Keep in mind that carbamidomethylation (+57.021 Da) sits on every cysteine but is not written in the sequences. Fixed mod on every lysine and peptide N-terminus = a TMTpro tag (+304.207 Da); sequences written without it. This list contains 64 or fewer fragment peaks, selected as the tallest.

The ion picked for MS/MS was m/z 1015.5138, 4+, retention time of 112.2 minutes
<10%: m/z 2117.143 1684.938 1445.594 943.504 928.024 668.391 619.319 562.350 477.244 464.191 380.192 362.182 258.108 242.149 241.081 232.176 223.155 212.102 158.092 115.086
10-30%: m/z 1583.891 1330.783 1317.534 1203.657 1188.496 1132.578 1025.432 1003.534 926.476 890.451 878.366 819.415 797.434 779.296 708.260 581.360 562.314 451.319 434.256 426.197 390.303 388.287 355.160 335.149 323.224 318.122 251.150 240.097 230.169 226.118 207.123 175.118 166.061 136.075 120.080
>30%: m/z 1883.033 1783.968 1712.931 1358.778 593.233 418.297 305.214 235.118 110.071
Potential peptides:
#1 LYSEEKPQEAVPHLEAALQEYFVADEECR (very high)
Chemical formula: C168[13C]14H278N40[15N]4O58S | Precursor mass error: +0.8 ppm | Bonds covered: 22 of 28 | Protein: Prolyl 3-hydroxylase 1 (P3h1, Q3V1T4) | Position in protein: 218-246 | Protein's organism: Mus musculus
Matched peaks: 175.12 [y1], 335.15 [y2], 464.19 [y3], 593.23 [y4], 708.26 [y5], 779.30 [y6], 878.37 [y7], 1025.43 [y8], 1188.50 [y9], 1317.53 [y10], 1445.59 [y11], 418.30 [b1], 581.36 [b2], 668.39 [b3], 797.43 [b4], 926.48 [b5], 1358.78 [b6], 1583.89 [b8], 1712.93 [b9], 1783.97 [b10], 1883.03 [b11], 2117.14 [b13], 158.09 [y1-NH3], 318.12 [y2-NH3], 390.30 [a1], 1330.78 [a6], 1684.94 [a9], 207.12 [internal-PH-CO], 223.16 [internal-HL-CO], 226.12 [internal-PQ], 235.12 [internal-PH], 240.10 [internal-QE-H2O], 242.15 [internal-LQ], 251.15 [internal-HL], 258.11 [internal-QE], 355.16 [internal-PQE], 362.18 [internal-HLE-H2O], 380.19 [internal-HLE], 426.20 [internal-PQEA], 477.24 [internal-PHLE], 562.35 [internal-EK], 619.32 [internal-PHLEAA], 110.07 [imm. H], 120.08 [imm. F], 136.08 [imm. Y], 305.21 [whole tag]

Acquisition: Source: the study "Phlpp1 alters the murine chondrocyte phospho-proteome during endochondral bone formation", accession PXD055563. Species of origin: Mus musculus. Sample conditions: material: chondrocytes; extract: total protein (unenriched); fraction: 10. Proteins were digested with trypsin. Analysis was carried out on Orbitrap Fusion Lumos.